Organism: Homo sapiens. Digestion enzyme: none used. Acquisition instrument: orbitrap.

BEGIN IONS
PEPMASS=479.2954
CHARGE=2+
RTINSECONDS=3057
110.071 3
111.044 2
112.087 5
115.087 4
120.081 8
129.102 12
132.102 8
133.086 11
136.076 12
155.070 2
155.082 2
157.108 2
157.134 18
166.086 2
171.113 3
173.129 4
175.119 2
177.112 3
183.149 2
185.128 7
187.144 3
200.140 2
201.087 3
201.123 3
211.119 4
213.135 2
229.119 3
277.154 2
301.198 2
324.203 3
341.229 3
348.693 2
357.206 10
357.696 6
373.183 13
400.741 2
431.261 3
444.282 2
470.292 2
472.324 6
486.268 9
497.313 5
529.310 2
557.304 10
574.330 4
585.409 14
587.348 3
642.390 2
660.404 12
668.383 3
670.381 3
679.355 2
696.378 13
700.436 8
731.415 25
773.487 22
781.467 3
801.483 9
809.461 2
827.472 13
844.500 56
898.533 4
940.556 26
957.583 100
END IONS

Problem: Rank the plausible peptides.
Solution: RTDIARLL [firm, 99%]

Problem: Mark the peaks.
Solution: 957.583: prec, 585.409: y5, 373.183: b3, 696.378: b6-NH3, 357.206: b6(2+), 557.304: b5, 801.483: y7, 486.268: b4, 700.436: y6, 132.102: y1, 472.324: y4, 112.087: R-NH3 immonium, 809.461: b7-NH3, 529.310: a5, 348.693: b6-NH3(2+), 470.292: prec-H2O(2+)

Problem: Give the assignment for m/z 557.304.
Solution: m/z 557.304 = b5; the first 5 residues (RTDIA), charge 1+.

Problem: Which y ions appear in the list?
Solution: y1, y4, y5, y6 and y7.

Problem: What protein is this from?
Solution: Eukaryotic translation initiation factor 3 subunit A (EIF3A, Q14152), residues 335 to 342.